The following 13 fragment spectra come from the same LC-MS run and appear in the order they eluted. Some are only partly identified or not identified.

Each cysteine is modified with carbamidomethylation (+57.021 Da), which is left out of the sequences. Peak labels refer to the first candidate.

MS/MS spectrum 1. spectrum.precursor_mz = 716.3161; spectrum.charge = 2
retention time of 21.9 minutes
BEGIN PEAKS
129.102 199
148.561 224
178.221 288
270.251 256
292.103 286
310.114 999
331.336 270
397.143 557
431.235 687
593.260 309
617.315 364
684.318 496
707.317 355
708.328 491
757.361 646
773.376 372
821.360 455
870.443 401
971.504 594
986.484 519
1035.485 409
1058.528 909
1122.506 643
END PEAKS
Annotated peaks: {"y4": 431.24, "y7 +QM[Oxidation]D": 821.36, "y9 +TL": 1035.49, "y10 +S": 1122.51, "b3 +DGH": 310.11, "b4 +S": 397.14, "y7-CH4SO": 757.36, "y8-CH4SO": 870.44, "b3-H2O": 292.10, "b6-H2O": 593.26, "parent-CH4SO^2+": 684.32, "parent-H2O^2+": 707.32}
Assignment: DGHSTLQM[Oxidation]DGAQR
Certainty: fairly confident, 90%
Runners-up: -
PTMs: oxidation on M8
Monoisotopic mass: 1430.6208 Da

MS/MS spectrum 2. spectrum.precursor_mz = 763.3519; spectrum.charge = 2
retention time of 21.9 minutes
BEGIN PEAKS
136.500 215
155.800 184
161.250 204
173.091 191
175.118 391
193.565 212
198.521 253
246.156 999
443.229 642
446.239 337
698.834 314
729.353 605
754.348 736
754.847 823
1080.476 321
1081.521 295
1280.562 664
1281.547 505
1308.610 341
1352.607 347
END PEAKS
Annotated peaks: {"y1 +R": 175.12, "y2 +A": 246.16, "y4 +AE": 446.24, "y7 +GPE": 729.35, "y8^2+ +R": 443.23, "y15^2+": 698.83, "b12": 1080.48, "b14 +AE": 1280.56, "y14-NH3": 1308.61, "a2": 173.09, "parent-H2O^2+": 754.35, "parent-NH3^2+": 754.85}
Assignment: EAGGGGPDRGPEAEAR
Certainty: fairly confident, 90%
Runners-up: -
PTMs: none
Monoisotopic mass: 1524.6917 Da

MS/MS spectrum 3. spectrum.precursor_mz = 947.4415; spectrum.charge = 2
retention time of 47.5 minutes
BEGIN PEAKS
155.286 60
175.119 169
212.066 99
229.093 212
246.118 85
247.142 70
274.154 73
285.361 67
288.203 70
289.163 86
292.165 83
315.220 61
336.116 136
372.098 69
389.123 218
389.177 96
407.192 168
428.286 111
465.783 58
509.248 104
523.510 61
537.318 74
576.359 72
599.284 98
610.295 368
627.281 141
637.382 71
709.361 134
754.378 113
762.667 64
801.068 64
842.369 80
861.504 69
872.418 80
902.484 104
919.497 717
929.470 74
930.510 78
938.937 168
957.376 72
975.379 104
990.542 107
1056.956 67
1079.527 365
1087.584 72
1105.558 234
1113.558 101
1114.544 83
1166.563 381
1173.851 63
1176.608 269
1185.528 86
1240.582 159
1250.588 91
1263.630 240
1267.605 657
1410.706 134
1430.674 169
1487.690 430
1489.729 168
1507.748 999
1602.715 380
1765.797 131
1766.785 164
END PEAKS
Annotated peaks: {"y1 +R": 175.12, "y2 +N": 289.16, "y4 +GY": 509.25, "y5 +T": 610.30, "y6 +V": 709.36, "y8 +PL": 919.50, "y9 +C": 1079.53, "y10 +S": 1166.56, "y11 +T": 1267.61, "y12 +Y": 1430.67, "y13 +G": 1487.69, "y14 +D": 1602.72, "y15 +Y": 1765.80, "b2 +KY": 292.17, "b3 +D": 407.19, "b5 +GY": 627.28, "b8 +TSC": 975.38, "b10 +PL": 1185.53, "y8-NH3": 902.48, "y11-NH3": 1250.59, "b2-H2O": 274.15, "b3-H2O": 389.18, "b8-H2O": 957.38, "a5": 599.28, "parent-NH3^2+": 938.94, "YDG internal": 336.12, "y15 13C": 1766.79}
Assignment: KYDGYTSCPLVTGYNR
Certainty: confident, 99%
Runners-up: -
PTMs: only the fixed ones
Monoisotopic mass: 1892.8727 Da

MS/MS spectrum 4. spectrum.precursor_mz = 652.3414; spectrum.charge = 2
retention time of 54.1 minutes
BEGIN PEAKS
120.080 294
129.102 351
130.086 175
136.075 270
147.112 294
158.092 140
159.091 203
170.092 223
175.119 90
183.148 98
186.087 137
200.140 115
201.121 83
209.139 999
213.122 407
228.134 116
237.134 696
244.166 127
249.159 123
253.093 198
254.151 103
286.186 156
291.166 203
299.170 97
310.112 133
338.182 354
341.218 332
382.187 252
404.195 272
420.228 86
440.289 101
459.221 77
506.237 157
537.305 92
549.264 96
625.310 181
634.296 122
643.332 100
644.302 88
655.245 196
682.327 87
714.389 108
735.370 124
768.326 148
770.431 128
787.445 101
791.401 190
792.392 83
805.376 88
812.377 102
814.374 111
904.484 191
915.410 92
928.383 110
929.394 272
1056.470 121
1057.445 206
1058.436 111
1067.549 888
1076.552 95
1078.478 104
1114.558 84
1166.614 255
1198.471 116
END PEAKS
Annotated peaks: {"y1 +K": 147.11, "y3 +SW": 420.23, "y7": 791.40, "y8 +L": 904.48, "y9 +Y": 1067.55, "y10 +V": 1166.61, "b2 +HV": 237.13, "y1-H2O": 129.10, "y1-NH3": 130.09, "b3-H2O": 382.19, "a2": 209.14, "parent-H2O^2+": 643.33, "Y immonium": 136.08, "W immonium": 159.09}
Assignment: HVYLSGINSWK
Certainty: confident, 99%
Runners-up: -
PTMs: none
Monoisotopic mass: 1302.6721 Da

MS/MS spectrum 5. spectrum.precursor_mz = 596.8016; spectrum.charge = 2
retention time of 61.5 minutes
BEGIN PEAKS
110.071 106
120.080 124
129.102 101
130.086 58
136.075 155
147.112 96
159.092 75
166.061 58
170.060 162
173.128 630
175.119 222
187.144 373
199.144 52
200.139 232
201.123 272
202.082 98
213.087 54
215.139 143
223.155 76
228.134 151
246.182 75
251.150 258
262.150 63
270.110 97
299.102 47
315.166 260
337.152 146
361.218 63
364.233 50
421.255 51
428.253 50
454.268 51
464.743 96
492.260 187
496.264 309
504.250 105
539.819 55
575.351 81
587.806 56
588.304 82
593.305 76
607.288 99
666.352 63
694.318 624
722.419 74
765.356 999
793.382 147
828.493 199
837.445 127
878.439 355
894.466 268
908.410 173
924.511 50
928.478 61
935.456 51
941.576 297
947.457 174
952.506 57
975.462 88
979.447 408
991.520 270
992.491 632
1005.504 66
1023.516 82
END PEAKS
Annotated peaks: {"y1 +R": 175.12, "y2 +S": 262.15, "y3 +V": 361.22, "y4 +M": 492.26, "y5 +D": 607.29, "y6 +S": 694.32, "y7 +A": 765.36, "y8 +L": 878.44, "y9 +N": 992.49, "b2 +SL": 201.12, "b3 +N": 315.17, "b4 +L": 428.25, "y9-NH3": 975.46, "a2": 173.13, "LN-CO internal": 200.14, "LN internal": 228.13}
Assignment: SLNLASDMVSR
Certainty: confident, 99%
Runners-up: -
PTMs: none
Monoisotopic mass: 1191.5918 Da

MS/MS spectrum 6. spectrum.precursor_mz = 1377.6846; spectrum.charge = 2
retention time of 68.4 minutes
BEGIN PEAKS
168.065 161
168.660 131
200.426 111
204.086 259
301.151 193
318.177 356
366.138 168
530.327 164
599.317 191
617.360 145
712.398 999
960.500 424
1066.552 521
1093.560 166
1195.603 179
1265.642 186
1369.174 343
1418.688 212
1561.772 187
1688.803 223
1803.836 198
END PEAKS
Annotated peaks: {"y3 +NGK": 318.18, "y5 +LV": 530.33, "y6 +S": 617.36, "y10": 960.50, "y15": 1418.69, "y19": 1688.80, "y20 +D": 1803.84, "b3 +KGD": 301.15, "b6 +GLQ": 599.32, "b7 +L": 712.40, "b11": 1066.55, "b14 +GAA": 1265.64, "parent-NH3^2+": 1369.17}
Assignment: KGDGLQLPAADGAAASNAADSANASLVNGK
Certainty: fairly confident, 90%
Runners-up: -
PTMs: none
Monoisotopic mass: 2753.3580 Da

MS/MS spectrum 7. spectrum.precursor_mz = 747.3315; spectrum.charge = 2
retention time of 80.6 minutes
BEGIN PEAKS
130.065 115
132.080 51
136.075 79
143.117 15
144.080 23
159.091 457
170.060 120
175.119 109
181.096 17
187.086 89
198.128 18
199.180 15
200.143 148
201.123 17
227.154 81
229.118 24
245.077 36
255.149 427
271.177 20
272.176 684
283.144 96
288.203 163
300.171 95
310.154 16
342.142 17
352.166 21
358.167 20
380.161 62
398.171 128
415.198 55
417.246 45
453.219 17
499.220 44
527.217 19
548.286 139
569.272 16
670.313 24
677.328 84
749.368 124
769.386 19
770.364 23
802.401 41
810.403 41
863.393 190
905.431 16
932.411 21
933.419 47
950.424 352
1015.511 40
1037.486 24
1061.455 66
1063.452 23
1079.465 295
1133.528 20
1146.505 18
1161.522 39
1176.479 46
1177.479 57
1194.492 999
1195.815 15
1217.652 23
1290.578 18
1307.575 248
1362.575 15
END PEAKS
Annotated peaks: {"y1 +R": 175.12, "y2 +L": 288.20, "y3 +E": 417.25, "y4 +M": 548.29, "y5 +E": 677.33, "y7 +DA": 863.39, "y8 +S": 950.42, "y9 +E": 1079.47, "y10 +D": 1194.49, "y11 +L": 1307.58, "b2 +WL": 300.17, "b3 +D": 415.20, "y2-NH3": 271.18, "y8-H2O": 932.41, "y9-H2O": 1061.46, "y10-H2O": 1176.48, "a2": 272.18, "LD-CO internal": 201.12, "LD internal": 229.12, "DE internal": 245.08, "W immonium": 159.09, "y10-H2O 13C": 1177.48}
Assignment: WLDESDAEMELR
Certainty: confident, 99%
Runners-up: -
PTMs: none
Monoisotopic mass: 1492.6504 Da

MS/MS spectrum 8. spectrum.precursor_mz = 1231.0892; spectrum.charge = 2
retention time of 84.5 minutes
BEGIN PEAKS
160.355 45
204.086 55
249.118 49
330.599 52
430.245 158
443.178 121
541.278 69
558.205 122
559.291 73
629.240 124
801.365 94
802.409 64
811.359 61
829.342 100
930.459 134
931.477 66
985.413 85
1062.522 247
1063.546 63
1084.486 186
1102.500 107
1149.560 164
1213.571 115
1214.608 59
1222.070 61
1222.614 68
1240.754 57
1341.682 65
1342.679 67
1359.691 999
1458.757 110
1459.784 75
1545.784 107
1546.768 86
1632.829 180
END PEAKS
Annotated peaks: {"y3 +PWK": 430.25, "y4 +E": 559.29, "y6 +KD": 802.41, "y8 +PY": 1062.52, "y9 +S": 1149.56, "y11 +PI": 1359.69, "y12 +V": 1458.76, "y13 +S": 1545.78, "y14 +S": 1632.83, "b6": 629.24, "b11": 1102.50, "y4-H2O": 541.28, "y11-H2O": 1341.68, "y11-NH3": 1342.68, "b8-H2O": 811.36, "b10-H2O": 985.41, "b11-H2O": 1084.49, "parent-H2O^2+": 1222.07, "PSEE internal": 443.18, "PSEED internal": 558.21}
Assignment: APSEEDSLSSVPISPYKDEPWK
Certainty: fairly confident, 90%
Runners-up: -
PTMs: none
Monoisotopic mass: 2460.1697 Da

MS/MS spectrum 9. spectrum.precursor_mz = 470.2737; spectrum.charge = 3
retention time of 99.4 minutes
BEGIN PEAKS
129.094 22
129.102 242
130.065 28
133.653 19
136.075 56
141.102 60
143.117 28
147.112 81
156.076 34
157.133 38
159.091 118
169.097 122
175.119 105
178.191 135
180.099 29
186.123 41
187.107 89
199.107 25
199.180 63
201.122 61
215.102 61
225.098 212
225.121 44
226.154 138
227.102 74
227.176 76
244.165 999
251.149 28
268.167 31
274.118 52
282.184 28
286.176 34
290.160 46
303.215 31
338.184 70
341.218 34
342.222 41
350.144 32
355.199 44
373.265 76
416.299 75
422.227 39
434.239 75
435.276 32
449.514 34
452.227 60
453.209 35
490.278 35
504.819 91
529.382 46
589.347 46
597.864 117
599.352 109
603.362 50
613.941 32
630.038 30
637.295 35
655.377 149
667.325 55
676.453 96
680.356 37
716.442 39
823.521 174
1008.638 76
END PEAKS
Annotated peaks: {"y1 +R": 175.12, "y2 +K": 303.22, "y3 +L": 416.30, "y4 +L": 529.38, "y5 +F": 676.45, "y6 +F": 823.52, "y8 +GK": 1008.64, "y8^2+": 504.82, "y9^2+ +W": 597.86, "y10^2+ +D": 655.38, "b2 +VD": 215.10, "y9-NH3^2+": 589.35, "a2": 187.11, "W immonium": 159.09}
Assignment: VDWGKFFLLKR
Certainty: confident, 99%
Runners-up: -
PTMs: none
Monoisotopic mass: 1407.8027 Da

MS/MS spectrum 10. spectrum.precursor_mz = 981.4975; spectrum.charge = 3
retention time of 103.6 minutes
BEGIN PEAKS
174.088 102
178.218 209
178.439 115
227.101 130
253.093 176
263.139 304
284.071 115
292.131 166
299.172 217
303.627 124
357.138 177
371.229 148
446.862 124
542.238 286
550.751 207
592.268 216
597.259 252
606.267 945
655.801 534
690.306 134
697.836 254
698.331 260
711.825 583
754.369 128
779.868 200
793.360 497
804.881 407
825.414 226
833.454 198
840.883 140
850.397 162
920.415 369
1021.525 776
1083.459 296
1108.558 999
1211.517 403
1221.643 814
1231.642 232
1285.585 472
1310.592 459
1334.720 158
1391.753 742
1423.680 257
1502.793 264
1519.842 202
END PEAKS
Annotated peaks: {"y7": 825.41, "y9 +PV": 1021.53, "y10 +S": 1108.56, "y11 +I": 1221.64, "y12 +I": 1334.72, "y13 +G": 1391.75, "b2 +DH": 253.09, "b8": 920.42, "b9 +Y": 1083.46, "b9^2+": 542.24, "b10 +Q": 1211.52, "b10^2+": 606.27, "b11 +V": 1310.59, "b11^2+": 655.80, "b12 +I": 1423.68, "b14^2+ +QG": 804.88, "y14-NH3": 1502.79, "b10-H2O^2+": 597.26, "YQ internal": 292.13, "IQG internal": 299.17, "GIIS internal": 371.23, "PVNDTY internal": 690.31}
Assignment: DHLHQTGMYQVIQGIISPVNDTYGKK
Certainty: fairly confident, 90%
Runners-up: -
PTMs: none
Monoisotopic mass: 2941.4756 Da

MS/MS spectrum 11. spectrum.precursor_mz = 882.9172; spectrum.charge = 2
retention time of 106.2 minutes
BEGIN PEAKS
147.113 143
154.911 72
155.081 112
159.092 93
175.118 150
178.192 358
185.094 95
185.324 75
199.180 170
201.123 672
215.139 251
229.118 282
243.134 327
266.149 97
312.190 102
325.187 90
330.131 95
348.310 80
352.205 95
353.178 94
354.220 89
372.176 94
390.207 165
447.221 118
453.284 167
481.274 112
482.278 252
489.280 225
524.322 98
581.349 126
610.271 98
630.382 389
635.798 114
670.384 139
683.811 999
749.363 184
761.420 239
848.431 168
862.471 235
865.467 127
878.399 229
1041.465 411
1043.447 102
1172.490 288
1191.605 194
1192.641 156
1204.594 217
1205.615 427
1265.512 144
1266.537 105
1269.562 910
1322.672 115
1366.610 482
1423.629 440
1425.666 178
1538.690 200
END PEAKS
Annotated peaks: {"y1 +R": 175.12, "y3 +SQ": 390.21, "y4 +V": 489.28, "y6 +ME": 749.36, "y7 +E": 878.40, "y8 +Y": 1041.47, "y9 +M": 1172.49, "y10 +P": 1269.56, "y11 +P": 1366.61, "y11^2+": 683.81, "y12 +G": 1423.63, "b2 +DI": 229.12, "a2": 201.12, "GP internal": 155.08}
Assignment: DILGPPMYEMEVSQR
Certainty: confident, 99%
Runners-up: -
PTMs: none
Monoisotopic mass: 1763.8222 Da
Likely also present: LEEAMSELTMPSSVLK, 2+, precursor 882.94. Ions: y1 147.11, b2 243.13, b3 372.18, y6 630.38, y7 761.42, y8 862.47, y12 1322.67

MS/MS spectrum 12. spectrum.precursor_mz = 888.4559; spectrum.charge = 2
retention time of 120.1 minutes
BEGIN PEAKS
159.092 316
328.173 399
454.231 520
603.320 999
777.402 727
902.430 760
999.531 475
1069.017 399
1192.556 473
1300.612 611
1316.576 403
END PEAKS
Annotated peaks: {"y6": 777.40, "b8": 999.53, "b10 +WD": 1300.61, "W immonium": 159.09}
Assignment: RLSVEIWDWDLTSR
Certainty: tentative, 60%
Runners-up: -

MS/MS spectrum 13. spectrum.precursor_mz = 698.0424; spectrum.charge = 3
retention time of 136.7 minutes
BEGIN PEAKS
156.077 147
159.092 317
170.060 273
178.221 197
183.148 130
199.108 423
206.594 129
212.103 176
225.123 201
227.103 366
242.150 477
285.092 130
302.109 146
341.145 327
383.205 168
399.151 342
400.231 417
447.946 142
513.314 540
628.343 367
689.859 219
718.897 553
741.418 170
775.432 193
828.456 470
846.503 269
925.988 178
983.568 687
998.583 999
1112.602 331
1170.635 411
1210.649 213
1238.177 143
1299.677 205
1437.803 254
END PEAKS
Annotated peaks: {"y8": 846.50, "y9 +H": 983.57, "y13^2+": 718.90, "y14^2+ +L": 775.43, "y16^2+ +WD": 925.99, "b2 +LQ": 242.15, "b2-NH3": 225.12, "a3": 400.23, "PDQ internal": 341.15, "W immonium": 159.09}
Assignment: LQWDLPDQIHSSISLALR
Certainty: fairly confident, 90%
Runners-up: -
PTMs: none
Monoisotopic mass: 2091.1113 Da

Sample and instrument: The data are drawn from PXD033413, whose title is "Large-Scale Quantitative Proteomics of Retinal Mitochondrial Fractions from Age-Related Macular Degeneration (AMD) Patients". Sample from Homo sapiens. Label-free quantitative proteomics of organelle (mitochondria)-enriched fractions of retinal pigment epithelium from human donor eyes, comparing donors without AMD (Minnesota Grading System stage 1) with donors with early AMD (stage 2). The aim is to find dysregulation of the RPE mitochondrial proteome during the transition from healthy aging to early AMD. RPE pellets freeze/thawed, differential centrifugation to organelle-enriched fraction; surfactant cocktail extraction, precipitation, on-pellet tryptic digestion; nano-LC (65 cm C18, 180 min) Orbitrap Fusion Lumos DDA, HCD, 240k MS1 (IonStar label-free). The sample: material: retinal pigment epithelium, organelle-enriched fraction; clinical group: early AMD (Minnesota Grading System stage 2). Peptides were generated by digestion with trypsin. These spectra were measured on Orbitrap Fusion Lumos.